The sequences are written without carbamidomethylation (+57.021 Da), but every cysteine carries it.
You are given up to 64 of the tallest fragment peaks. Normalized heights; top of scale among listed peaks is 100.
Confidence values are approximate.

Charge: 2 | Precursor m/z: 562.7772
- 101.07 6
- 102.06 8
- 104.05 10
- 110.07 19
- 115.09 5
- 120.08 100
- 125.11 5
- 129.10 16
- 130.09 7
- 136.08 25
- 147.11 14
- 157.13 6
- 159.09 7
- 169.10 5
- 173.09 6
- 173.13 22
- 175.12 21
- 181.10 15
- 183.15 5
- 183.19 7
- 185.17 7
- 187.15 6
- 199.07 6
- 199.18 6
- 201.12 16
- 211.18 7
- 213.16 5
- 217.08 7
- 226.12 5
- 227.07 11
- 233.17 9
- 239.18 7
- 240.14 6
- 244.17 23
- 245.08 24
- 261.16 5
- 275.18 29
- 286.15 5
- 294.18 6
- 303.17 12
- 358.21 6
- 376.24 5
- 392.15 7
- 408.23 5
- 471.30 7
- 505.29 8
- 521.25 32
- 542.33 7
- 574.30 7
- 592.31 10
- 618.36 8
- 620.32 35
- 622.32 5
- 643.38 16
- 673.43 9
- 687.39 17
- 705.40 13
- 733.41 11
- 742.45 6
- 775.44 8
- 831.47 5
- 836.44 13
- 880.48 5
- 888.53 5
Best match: EDFLVSMQR - secure
Modifications: none | Precursor error: +5.9 ppm | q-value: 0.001 | Observed mass: 1123.540 Da | Cleavage: one end was not made by the enzyme | Residues whose order the peaks leave open: E1-D2, S6-Q8
Peak assignments:
* 120.08 = F immonium
* 620.32 = y(5)
* 521.25 = y(4)
* 245.08 = b(2)
* 175.12 = y(1)
* 227.07 = b(2)-H2O
* 733.41 = y(6)
* 104.05 = M immonium
* 102.06 = a(1)
* 392.15 = b(3)
* 217.08 = a(2)
* 101.07 = Q immonium
* 286.15 = y(2)-NH3
* 880.48 = y(7)

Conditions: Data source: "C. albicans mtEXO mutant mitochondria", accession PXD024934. Organism(s): Candida albicans. Experimental condition: material: isolated mitochondria; extract: FASP trypsin digest. Proteins were cut into peptides with trypsin. Peptides were fragmented with HCD and the spectra were recorded on LTQ Orbitrap Elite.